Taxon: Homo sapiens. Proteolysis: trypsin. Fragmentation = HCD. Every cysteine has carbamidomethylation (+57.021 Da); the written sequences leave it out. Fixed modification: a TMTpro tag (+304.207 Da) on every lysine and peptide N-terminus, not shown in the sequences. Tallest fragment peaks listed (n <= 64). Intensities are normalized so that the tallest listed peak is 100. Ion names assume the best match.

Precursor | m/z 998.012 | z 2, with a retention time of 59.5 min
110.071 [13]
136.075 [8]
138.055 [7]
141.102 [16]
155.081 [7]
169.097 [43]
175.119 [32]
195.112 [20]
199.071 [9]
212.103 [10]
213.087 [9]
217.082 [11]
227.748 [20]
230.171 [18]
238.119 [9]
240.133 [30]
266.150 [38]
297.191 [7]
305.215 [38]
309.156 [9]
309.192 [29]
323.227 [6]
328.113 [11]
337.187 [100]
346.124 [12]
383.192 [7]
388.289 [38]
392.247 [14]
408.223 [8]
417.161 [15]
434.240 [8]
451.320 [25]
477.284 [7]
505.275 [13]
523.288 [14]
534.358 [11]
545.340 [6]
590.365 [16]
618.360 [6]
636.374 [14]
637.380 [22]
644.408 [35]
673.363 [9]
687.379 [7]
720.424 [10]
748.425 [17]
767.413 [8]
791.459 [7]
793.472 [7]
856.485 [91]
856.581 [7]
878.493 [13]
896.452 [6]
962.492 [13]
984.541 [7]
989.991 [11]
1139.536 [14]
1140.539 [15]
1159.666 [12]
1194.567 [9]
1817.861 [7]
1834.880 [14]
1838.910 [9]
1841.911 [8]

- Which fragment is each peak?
  - y1 +R, 175.12
- y5, 545.34
- y6 +V, 644.41
- y8 +PD, 856.49
- b1 +S, 392.25
- b2 +M, 523.29
- b3 +L, 636.37
- b4 +M, 767.41
- b5 +E, 896.45
- b7 +QD, 1139.54
- b2-H2O, 505.28
- b3-H2O, 618.36
- int(DPD), 328.11
- int(PDVA), 383.19
- cleaved tag, 305.22
- b7 13C, 1140.54

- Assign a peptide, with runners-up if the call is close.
  SMLMEQDPDVAVTVR 0.99

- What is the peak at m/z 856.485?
  The m/z 856.485 peak is y8, meaning the last 8 residues (PDVAVTVR), charge 1+.

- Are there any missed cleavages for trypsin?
  There are none.